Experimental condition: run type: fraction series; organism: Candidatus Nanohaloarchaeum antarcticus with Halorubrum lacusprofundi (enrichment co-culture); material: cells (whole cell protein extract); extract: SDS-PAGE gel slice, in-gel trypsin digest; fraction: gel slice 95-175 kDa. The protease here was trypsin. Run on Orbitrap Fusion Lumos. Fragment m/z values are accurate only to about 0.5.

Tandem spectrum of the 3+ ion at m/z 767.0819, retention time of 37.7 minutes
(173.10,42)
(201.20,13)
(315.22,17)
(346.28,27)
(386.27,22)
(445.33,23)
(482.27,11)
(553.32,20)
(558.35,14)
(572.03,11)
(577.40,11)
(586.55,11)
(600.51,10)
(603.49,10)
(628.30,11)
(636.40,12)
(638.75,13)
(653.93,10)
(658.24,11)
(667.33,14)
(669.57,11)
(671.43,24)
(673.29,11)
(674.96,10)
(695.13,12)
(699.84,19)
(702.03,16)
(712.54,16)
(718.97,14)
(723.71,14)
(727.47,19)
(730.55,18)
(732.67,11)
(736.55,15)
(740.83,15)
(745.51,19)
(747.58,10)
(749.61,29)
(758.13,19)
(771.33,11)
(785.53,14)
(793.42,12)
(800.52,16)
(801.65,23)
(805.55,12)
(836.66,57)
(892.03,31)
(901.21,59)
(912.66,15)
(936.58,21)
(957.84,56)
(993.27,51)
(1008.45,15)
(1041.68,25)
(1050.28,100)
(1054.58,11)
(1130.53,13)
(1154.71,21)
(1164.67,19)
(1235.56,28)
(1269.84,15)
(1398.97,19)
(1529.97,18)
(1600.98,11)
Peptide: SINALEAAMEDNKQILLVAQK
Conf.: 0.99
Modified residues: none
Monoisotopic mass: 2298.2253 Da
Mass error: -0.6 ppm
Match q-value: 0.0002
Residues whose order the peaks leave open: S1-I2, N12-K13, Q14-I15, A19-K21
Peak identities:
mz,ion
346.28,y3
445.33,y4
558.35,y5
671.43,y6
912.66,y8
1154.71,y10
1269.84,y11
1398.97,y12
699.84,y12²⁺
1529.97,y13
1600.98,y14
836.66,y15²⁺
901.21,y16²⁺
957.84,y17²⁺
993.27,y18²⁺
1050.28,y19²⁺
201.20,b2
315.22,b3
386.27,b4
628.30,b6
892.03,y16-H2O²⁺
482.27,b5-NH3
749.61,b14-H2O²⁺
173.10,a2